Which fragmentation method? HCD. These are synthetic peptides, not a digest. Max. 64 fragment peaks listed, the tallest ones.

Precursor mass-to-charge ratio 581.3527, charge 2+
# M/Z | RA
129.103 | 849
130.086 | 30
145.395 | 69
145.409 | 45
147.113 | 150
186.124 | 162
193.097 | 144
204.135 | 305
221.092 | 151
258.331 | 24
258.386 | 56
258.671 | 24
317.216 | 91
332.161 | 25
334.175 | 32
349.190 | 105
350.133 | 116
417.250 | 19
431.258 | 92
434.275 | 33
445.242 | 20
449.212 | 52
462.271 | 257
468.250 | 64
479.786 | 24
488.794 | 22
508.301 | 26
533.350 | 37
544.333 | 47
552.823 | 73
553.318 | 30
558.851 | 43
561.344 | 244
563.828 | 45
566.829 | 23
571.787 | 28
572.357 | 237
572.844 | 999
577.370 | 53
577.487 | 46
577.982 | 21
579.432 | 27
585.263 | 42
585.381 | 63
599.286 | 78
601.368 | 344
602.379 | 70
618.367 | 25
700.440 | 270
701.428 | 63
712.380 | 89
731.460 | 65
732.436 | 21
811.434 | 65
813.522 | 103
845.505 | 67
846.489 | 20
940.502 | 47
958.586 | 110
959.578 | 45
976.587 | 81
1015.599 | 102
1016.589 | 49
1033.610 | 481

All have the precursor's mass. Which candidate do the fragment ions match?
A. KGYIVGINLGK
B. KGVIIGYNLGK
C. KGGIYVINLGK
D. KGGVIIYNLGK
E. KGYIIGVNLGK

Pick A, KGYIVGINLGK.

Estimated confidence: 99%
Matched peaks: y1 at 147.11 | y2 at 204.14 | y3 at 317.22 | y4 at 431.26 | y6 at 601.37 | y7 at 700.44 | y8 at 813.52 | y9 at 976.59 | y9 2+ at 488.79 | y10 at 1033.61 | b2 at 186.12 | b3 at 349.19 | b4 at 462.27 | b5 at 561.34 | b6 at 618.37 | b9 at 958.59 | b9 2+ at 479.79 | b10 at 1015.60 | b10 2+ at 508.30 | y1-H2O at 129.10 | y1-NH3 at 130.09 | y10-NH3 at 1016.59 | b3-NH3 at 332.16 | b4-NH3 at 445.24 | a4 at 434.28 | a5 at 533.35 | parent-H2O 2+ at 572.36 | parent-NH3 2+ at 572.84 | internal GY-CO at 193.10 | internal GY at 221.09 | internal GYI at 334.18